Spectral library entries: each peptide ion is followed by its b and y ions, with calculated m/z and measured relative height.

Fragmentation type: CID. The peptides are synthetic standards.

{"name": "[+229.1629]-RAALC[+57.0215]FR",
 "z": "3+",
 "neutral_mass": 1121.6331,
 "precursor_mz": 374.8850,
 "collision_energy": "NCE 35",
 "peaks": [[175.119,210,"y1"],[193.639,250,"b1(2+)"],[229.158,110,"b2(2+)"],[241.613,100,"y3(2+)"],[264.676,90,"b3(2+)"],[298.155,100,"y4(2+)"],[321.218,90,"b4(2+)"],[322.187,350,"y2"],[333.673,40,"y5(2+)"],[386.271,30,"b1"],[401.234,559,"b5(2+)"],[457.308,30,"b2"],[474.768,509,"b6(2+)"],[482.218,999,"y3"],[528.346,20,"b3"],[595.302,250,"y4"],[641.430,20,"b4"],[666.339,90,"y5"],[737.376,80,"y6"],[801.460,30,"b5"]]}

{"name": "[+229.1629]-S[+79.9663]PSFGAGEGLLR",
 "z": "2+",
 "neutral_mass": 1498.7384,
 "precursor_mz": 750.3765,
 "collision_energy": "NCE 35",
 "peaks": [[288.203,10,"y2"],[397.169,330,"b1"],[401.287,10,"y3"],[458.309,190,"y4"],[581.253,20,"b3"],[587.351,30,"y5"],[644.373,110,"y6"],[715.410,70,"y7"],[728.322,170,"b4"],[772.431,180,"y8"],[785.343,30,"b5"],[856.380,50,"b6"],[913.402,30,"b7"],[919.500,110,"y9"],[1006.532,20,"y10"],[1042.444,120,"b8"],[1099.466,20,"b9"],[1103.584,999,"y11"],[1212.550,30,"b10"],[1325.634,50,"b11"]]}

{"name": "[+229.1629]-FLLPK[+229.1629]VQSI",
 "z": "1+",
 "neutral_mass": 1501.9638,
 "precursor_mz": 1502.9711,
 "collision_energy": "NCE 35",
 "peaks": [[490.323,70,"b2"],[603.407,140,"b3"],[900.572,999,"y6"],[1013.656,180,"y7"],[1057.717,400,"b5"],[1126.740,180,"y8"],[1156.786,380,"b6"],[1284.844,400,"b7"],[1371.876,220,"b8"]]}

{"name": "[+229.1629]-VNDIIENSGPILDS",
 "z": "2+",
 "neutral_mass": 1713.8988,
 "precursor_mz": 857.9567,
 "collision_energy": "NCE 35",
 "peaks": [[329.239,14,"b1"],[334.161,72,"y3"],[443.282,43,"b2"],[544.298,203,"y5"],[558.308,101,"b3"],[601.319,232,"y6"],[671.393,376,"b4"],[688.351,217,"y7"],[784.477,999,"b5"],[802.394,333,"y8"],[913.519,767,"b6"],[931.437,347,"y9"],[1027.562,536,"b7"],[1044.521,130,"y10"],[1114.594,521,"b8"],[1157.605,14,"y11"],[1171.616,652,"b9"],[1381.752,347,"b11"],[1494.837,14,"b12"]]}

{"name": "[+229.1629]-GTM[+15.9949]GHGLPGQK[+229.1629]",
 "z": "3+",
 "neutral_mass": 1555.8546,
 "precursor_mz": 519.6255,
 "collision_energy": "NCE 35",
 "peaks": [[329.708,390,"y4(2+)"],[365.181,160,"b5(2+)"],[376.276,70,"y1"],[386.250,20,"y5(2+)"],[393.692,749,"b6(2+)"],[450.234,559,"b7(2+)"],[498.760,739,"b8(2+)"],[504.334,70,"y2"],[527.271,10,"b9(2+)"],[535.275,10,"b3"],[561.356,110,"y3"],[591.300,30,"b10(2+)"],[592.296,30,"b4"],[658.409,999,"y4"],[729.355,40,"b5"],[771.493,20,"y5"],[786.377,10,"b6"],[828.514,40,"y6"],[899.461,120,"b7"]]}

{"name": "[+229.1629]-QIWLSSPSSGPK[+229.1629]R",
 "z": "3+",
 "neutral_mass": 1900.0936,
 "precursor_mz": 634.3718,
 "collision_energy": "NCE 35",
 "peaks": [[315.218,33,"y3(2+)"],[343.729,55,"y4(2+)"],[358.229,494,"b1"],[387.245,55,"y5(2+)"],[430.761,22,"y6(2+)"],[471.313,461,"b2"],[479.288,176,"y7(2+)"],[522.804,99,"y8(2+)"],[532.377,11,"y2"],[566.320,318,"y9(2+)"],[622.862,318,"y10(2+)"],[629.430,22,"y3"],[657.392,285,"b3"],[686.451,55,"y4"],[715.901,944,"y11(2+)"],[770.476,220,"b4"],[772.443,999,"y12(2+)"],[773.483,296,"y5"],[857.508,187,"b5"],[860.515,44,"y6"],[863.998,241,"b12(2+)"],[944.540,121,"b6"],[957.568,187,"y7"],[1044.600,66,"y8"],[1128.625,11,"b8"],[1131.632,121,"y9"],[1244.716,55,"y10"],[1272.679,11,"b10"],[1430.795,22,"y11"]]}

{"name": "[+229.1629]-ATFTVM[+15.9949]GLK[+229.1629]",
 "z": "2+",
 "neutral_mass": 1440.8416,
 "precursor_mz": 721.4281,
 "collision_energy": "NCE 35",
 "peaks": [[376.276,999,"y1"],[546.381,500,"y3"],[549.323,500,"b3"],[650.371,500,"b4"],[693.417,500,"y4"],[749.440,500,"b5"]]}

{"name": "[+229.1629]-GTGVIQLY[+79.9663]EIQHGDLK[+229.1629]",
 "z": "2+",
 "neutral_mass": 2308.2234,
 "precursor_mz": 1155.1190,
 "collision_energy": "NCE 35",
 "peaks": [[376.276,270,"y1"],[388.239,60,"b2"],[445.261,140,"b3"],[489.360,999,"y2"],[544.329,350,"b4"],[604.387,80,"y3"],[657.413,370,"b5"],[661.408,350,"y4"],[706.345,10,"y9(2+)"],[762.887,10,"y10(2+)"],[785.472,390,"b6"],[798.467,470,"y5"],[824.919,30,"b12(2+)"],[826.916,20,"y11(2+)"],[853.429,10,"b13(2+)"],[883.458,60,"y12(2+)"],[898.556,290,"b7"],[910.943,100,"b14(2+)"],[926.526,160,"y6"],[932.992,10,"y13(2+)"],[961.503,90,"y14(2+)"],[967.485,350,"b15(2+)"],[1012.027,90,"y15(2+)"],[1039.610,290,"y7"],[1141.586,110,"b8"],[1168.652,170,"y8"],[1270.628,220,"b9"],[1383.712,310,"b10"],[1411.682,230,"y9"],[1511.771,280,"b11"],[1524.766,180,"y10"],[1648.830,230,"b12"],[1652.825,30,"y11"],[1705.851,80,"b13"],[1765.909,180,"y12"],[1820.878,679,"b14"],[1864.977,20,"y13"],[1921.999,60,"y14"],[1933.962,150,"b15"]]}

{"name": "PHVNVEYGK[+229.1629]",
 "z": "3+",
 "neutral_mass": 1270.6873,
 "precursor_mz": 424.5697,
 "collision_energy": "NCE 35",
 "peaks": [[217.152,30,"y2(2+)"],[235.119,20,"b2"],[274.153,30,"b5(2+)"],[298.684,999,"y3(2+)"],[334.187,30,"b3"],[338.674,440,"b6(2+)"],[363.205,50,"y4(2+)"],[376.276,140,"y1"],[412.739,90,"y5(2+)"],[433.297,619,"y2"],[448.230,150,"b4"],[469.761,10,"y6(2+)"],[547.299,120,"b5"],[587.825,10,"y8(2+)"],[596.361,430,"y3"],[676.341,440,"b6"],[839.405,10,"b7"]]}